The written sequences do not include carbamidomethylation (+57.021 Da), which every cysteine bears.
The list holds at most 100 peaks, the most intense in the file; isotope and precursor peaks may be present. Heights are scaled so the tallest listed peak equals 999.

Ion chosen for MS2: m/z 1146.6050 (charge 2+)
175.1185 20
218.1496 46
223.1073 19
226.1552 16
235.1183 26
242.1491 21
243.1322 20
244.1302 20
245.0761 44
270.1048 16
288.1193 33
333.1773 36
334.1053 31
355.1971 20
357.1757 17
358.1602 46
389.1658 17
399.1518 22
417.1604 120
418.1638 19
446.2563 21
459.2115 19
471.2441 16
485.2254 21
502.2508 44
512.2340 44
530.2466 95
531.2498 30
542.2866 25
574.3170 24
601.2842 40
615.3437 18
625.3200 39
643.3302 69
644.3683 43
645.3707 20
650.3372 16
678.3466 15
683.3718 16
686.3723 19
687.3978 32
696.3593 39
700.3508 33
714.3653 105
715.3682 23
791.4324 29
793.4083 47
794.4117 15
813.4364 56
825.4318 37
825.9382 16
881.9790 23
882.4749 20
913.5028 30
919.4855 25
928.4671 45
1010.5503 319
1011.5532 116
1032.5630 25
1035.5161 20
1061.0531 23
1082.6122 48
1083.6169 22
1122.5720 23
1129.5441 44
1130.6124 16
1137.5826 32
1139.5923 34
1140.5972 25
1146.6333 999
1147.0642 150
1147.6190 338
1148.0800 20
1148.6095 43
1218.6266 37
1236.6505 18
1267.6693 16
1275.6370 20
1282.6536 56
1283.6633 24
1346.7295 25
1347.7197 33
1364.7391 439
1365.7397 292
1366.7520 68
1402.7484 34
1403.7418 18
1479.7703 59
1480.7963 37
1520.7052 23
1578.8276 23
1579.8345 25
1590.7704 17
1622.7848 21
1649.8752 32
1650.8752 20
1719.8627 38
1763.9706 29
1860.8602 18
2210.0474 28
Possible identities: {"ATDEILAVDPKEPPEIQLDAK": "99%"}
Formula: C101H166N24O36
Precursor mass error: +2.5 ppm
Share of listed intensity explained: 54%
Cleavages seen: 16 of 20
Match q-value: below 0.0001
Protein match: Titin isoform X1 (ttn.1, A0AC58GHJ4)
Measured neutral mass: 2291.195 Da
Order not shown by the fragments: A1-D3, P14-E15, A20-K21
Ions assigned: 218.1496 [y2] | 226.1552 [internal PK] | 242.1491 [internal IQ] | 243.1322 [internal EI] | 245.0761 [internal DE] | 270.1048 [b3-18] | 288.1193 [b3] | 333.1773 [y3] | 355.1971 [internal PKE] | 357.1757 [internal QLD] | 358.1602 [internal DEI] | 389.1658 [a4] | 399.1518 [b4-18] | 417.1604 [b4] | 418.1638 [b4 M+1] | 446.2563 [y4] | 459.2115 [internal TDEI] | 471.2441 [internal DEIL] | 502.2508 [a5] | 512.2340 [b5-18] | 530.2466 [b5] | 531.2498 [b5 M+1] | 574.3170 [y5] | 625.3200 [b6-18] | 643.3302 [b6] | 678.3466 [internal PKEPPE] | 686.3723 [a7] | 687.3978 [y6] | 696.3593 [b7-18] | 714.3653 [b7] | 715.3682 [b7 M+1] | 813.4364 [b8] | 825.4318 [y15^2] | 825.9382 [y15^2 M+1] | 881.9790 [y16^2] | 882.4749 [y16^2 M+1] | 913.5028 [y8] | 928.4671 [b9] | 1010.5503 [y9] | 1011.5532 [y9 M+1] | 1122.5720 [y10-17] | 1137.5826 [parent-18^2] | 1139.5923 [y10] | 1140.5972 [y10 M+1] | 1267.6693 [y11] | 1282.6536 [b12] | 1283.6633 [b12 M+1] | 1346.7295 [y12-18] | 1347.7197 [y12-17] | 1364.7391 [y12] | 1365.7397 [y12 M+1] | 1366.7520 [y12 M+2] | 1479.7703 [y13] | 1578.8276 [y14] | 1579.8345 [y14 M+1] | 1649.8752 [y15] | 1650.8752 [y15 M+1]

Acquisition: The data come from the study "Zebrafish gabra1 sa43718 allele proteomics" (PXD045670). Sampled organism(s): Danio rerio. Experimental condition: material: whole brain homogenate. The proteins had been digested by trypsin. Source instrument: Q Exactive.